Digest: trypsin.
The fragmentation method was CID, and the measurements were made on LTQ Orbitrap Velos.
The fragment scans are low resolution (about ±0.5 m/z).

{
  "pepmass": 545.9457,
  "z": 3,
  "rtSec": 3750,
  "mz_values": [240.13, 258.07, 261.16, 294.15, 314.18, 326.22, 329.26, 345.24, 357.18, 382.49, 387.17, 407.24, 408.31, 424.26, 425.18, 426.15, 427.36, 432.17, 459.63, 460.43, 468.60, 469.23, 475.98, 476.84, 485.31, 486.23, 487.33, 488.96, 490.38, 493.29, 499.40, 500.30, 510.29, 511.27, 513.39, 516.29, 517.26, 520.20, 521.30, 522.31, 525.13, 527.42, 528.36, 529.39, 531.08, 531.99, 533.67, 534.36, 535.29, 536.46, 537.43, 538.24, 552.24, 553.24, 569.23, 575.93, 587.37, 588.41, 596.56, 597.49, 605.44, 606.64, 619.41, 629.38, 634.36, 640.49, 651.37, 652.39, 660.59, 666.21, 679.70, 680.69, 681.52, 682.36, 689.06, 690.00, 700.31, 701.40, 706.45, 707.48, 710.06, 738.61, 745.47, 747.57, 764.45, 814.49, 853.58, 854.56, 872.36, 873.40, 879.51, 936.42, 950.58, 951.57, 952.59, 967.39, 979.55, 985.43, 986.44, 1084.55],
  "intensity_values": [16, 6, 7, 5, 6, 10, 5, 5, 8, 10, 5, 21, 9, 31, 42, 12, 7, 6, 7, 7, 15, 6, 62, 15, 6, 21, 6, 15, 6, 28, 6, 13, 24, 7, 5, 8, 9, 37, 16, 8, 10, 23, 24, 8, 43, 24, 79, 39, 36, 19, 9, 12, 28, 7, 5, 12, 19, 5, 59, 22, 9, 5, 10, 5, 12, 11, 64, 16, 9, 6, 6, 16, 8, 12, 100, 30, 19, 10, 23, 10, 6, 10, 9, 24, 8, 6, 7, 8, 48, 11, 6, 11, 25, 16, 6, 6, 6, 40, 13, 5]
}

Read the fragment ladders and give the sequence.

For the precursor at m/z 545.9457 in charge state 3+, the neutral mass is 1634.815 Da.

y ladder, read from the C-terminal end, beginning with water plus a proton (19.018):
y2 261.16: +242.14 = possibly E + L/I, or K/Q + N (order not shown)
y3 424.26: +163.10 = Y
y4 552.24: +127.98 = K/Q
y5 651.37: +99.13 = V
y6 764.45: +113.08 = L/I
y7 879.51: +115.06 = D
y8 936.42: +56.91 = G
Mass difference, last y ion to MH+: 699.40 = an open gap

b ions in order from the N-terminus, measured from a proton (1.007):
b? 258.07: +257.06 = possibly A + W, or E + K/Q, or R + T (order not shown)
b? 357.18: +99.11 = V
b? 486.23: +129.05 = E
b? 587.37: +101.14 = T
b? 700.31: +112.94 = L/I
b? 872.36: +172.05 = possibly A + T, or D + G (order not shown)
b? 985.43: +113.07 = L/I
b? 1084.55: +99.12 = V

From these steps alone: [gap 257.06]VETLGDLV(K/Q)Y[gap 242.14]. Read L as L or I.

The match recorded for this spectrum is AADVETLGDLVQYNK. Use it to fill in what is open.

257.06: AAD, 257.101 by calculation
242.14: NK, 242.138 by calculation
The peptide's calculated mass is 1634.815 Da.

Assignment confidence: very high
Peak labels: 533.67 is b11-H2O²⁺; 651.37 is y5; 872.36 is b9; 985.43 is b10; 424.26 is y3; 552.24 is y4; 493.29 is b10²⁺; 747.57 is y13²⁺; 486.23 is b5; 700.31 is b7; 587.37 is b6; 652.39 is y5 isotope; 986.44 is b10 isotope; 575.93 is y10²⁺; 936.42 is y8; 873.40 is b9 isotope; 640.49 is y11²⁺; 701.40 is b7 isotope; 326.22 is y5²⁺; 745.47 is b14²⁺; 357.18 is b4; 764.45 is y6; 261.16 is y2; 553.24 is y4 isotope; 258.07 is b3; 879.51 is y7; 487.33 is b5 isotope; 967.39 is b10-H2O; 569.23 is b6-H2O; 1084.55 is b11; 588.41 is b6 isotope